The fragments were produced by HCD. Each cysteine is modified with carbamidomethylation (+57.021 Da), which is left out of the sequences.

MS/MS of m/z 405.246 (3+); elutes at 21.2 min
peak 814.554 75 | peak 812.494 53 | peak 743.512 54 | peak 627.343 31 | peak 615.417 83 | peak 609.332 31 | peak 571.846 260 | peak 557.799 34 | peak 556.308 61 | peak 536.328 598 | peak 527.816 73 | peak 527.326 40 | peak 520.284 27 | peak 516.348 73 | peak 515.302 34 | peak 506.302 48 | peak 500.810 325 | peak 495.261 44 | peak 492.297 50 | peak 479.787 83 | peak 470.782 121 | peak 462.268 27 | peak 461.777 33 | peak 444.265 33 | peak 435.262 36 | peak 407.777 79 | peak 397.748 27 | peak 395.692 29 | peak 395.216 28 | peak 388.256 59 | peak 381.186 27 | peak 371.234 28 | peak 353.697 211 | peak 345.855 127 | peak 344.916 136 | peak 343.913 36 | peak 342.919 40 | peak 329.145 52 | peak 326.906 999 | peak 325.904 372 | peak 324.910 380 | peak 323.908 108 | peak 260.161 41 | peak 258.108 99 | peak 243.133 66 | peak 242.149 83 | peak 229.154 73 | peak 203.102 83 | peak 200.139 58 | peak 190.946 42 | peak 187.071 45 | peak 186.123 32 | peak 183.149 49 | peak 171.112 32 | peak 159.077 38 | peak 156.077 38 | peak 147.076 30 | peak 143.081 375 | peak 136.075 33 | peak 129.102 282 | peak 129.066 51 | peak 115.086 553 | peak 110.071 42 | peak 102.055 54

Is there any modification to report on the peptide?
No modification to report.

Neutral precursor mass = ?
By the relation M = (m/z − 1.00728) × 3, M is 1212.716 Da.

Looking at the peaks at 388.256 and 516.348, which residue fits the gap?
Observed 128.092, residue mass 128.095, matched to lysine (K).

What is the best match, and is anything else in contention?
AAAGEAKVKKQL (99%)

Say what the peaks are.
{"260.161": "y2+", "388.256": "y3+", "516.348": "y4+", "615.417": "y5+", "743.512": "y6+", "814.554": "y7+", "407.777": "y7++", "500.810": "y9++", "536.328": "y10++", "571.846": "y11++", "143.081": "b2+", "242.149": "y2-H2O+", "243.133": "y2-NH3+", "492.297": "y9-NH3++", "527.326": "y10-H2O++", "527.816": "y10-NH3++", "115.086": "a2+", "186.123": "a3+", "258.108": "internal AGE", "329.145": "internal AAGE", "102.055": "imm(E)"}

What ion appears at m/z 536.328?
m/z 536.328 is y10++: the last 10 residues (AGEAKVKKQL), charge 2+.